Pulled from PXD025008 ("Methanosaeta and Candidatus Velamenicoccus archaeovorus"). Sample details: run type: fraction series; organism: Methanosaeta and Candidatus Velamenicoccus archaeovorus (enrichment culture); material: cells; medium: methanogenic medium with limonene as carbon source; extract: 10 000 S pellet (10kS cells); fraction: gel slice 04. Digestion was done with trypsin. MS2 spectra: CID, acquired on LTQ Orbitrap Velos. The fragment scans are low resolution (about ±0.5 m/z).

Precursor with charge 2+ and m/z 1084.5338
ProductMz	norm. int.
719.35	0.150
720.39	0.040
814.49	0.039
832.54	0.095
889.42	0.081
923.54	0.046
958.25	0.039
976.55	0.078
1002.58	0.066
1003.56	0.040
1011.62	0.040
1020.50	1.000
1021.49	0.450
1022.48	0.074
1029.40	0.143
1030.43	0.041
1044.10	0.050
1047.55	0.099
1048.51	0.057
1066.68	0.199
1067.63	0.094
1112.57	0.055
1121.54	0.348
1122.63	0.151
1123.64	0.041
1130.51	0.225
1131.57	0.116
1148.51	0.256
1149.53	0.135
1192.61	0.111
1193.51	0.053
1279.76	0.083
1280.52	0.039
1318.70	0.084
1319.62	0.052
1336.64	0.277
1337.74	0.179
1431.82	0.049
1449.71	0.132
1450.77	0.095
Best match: SEIM[Oxidation]ELLGSATPGFGTQAQSK
Probability: 90%
Modified residues: oxidation on M4
Calculated monoisotopic mass: 2167.0467 Da
Error: +2.9 ppm
Observed mass: 2167.053 Da
Residues whose order the peaks leave open: S1-L7, G13-K21
Labelled peaks:
y10: 1020.50
y10 isotope: 1021.49
y11: 1121.54
y14: 1336.64
b11: 1148.51
b11-H2O: 1130.51
y14 isotope: 1337.74
y11 isotope: 1122.63
b6 or y7: 719.35
b10-H2O: 1029.40
b11 isotope: 1149.53
y15 or b14: 1449.71
b11-H2O isotope: 1131.57
y12: 1192.61
b10: 1047.55
b7: 832.54
y14-H2O: 1318.70
y13: 1279.76
b8: 889.42
y10-H2O: 1002.58
b10 isotope: 1048.51
y12 isotope: 1193.51
y9: 923.54
b10-H2O isotope: 1030.43
b7-H2O: 814.49